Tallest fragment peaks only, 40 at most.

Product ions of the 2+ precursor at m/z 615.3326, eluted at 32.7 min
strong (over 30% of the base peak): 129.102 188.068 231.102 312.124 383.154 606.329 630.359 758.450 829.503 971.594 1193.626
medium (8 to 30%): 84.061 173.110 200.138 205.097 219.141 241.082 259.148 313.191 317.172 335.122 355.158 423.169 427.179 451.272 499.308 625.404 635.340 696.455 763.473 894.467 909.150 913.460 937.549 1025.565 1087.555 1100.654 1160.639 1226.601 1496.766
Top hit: EEAAAKPKSLW [highly likely]
Mods: none
Formula: C56H88N14O17
Error: +4.4 ppm
Cleavages seen: 4 of 10
Observed mass: 1228.651 Da
Marked peaks: y5 at 630.359, precursor-H2O++ at 606.329, b3-H2O at 312.124, a2 at 231.102, y7 at 829.503, b4-H2O at 383.154, y6 at 758.450, b2-H2O at 241.082, y1 at 205.097, b10 at 1025.565, int. AK at 200.138, b9-H2O at 894.467

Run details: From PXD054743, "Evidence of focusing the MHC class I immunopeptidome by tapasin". Sample organism: Homo sapiens. Conditions of this sample: strain: LCL 721.220; material: B-lymphoblast cell line; genotype: HLA-B*44:02 with tapasin; extract: MHC class I immunoaffinity purified peptides, acid eluted; fraction: 5. These are peptides measured without any protease digest. Analysis was carried out on TripleTOF 5600.